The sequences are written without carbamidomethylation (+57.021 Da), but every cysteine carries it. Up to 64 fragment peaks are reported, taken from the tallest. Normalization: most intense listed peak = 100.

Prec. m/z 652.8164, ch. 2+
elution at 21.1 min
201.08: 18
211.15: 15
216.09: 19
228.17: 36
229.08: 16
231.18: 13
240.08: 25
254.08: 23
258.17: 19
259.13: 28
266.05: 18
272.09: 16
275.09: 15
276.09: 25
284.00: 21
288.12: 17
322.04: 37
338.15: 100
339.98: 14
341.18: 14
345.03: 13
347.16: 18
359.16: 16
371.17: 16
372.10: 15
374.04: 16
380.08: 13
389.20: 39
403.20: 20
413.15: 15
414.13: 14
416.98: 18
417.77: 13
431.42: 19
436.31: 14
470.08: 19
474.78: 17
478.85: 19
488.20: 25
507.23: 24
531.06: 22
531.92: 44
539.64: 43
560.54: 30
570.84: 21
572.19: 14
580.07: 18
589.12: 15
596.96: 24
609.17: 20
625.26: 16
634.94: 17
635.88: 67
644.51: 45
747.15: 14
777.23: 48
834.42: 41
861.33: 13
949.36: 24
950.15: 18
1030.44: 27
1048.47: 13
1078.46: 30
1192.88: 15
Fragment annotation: 211.15 (b2-NH3), 228.17 (b2), 374.04 (y3), 389.20 (y6²⁺), 474.78 (y8²⁺), 539.64 (y9²⁺), 560.54 (y4)
Best candidate: LNEDGSEWAKR (0.98)
Modified residues: none | Elemental formula: C55H85N17O20 | Monoisotopic mass: 1303.6157 Da | Matched intensity: 13% | Cleavages seen: 5 of 10 | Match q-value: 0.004 | Measured neutral mass: 1303.618 Da

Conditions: Organism(s): Bacillus subtilis subsp. subtilis NCIB 3610 = ATCC 6051 = DSM 10. Sample conditions: strain: NCIB 3610; material: pellicle biofilm cells; time: 32 h. Proteolysis: trypsin. Peptide fragmentation: HCD. MS2 resolution: low (0.5 m/z tolerance).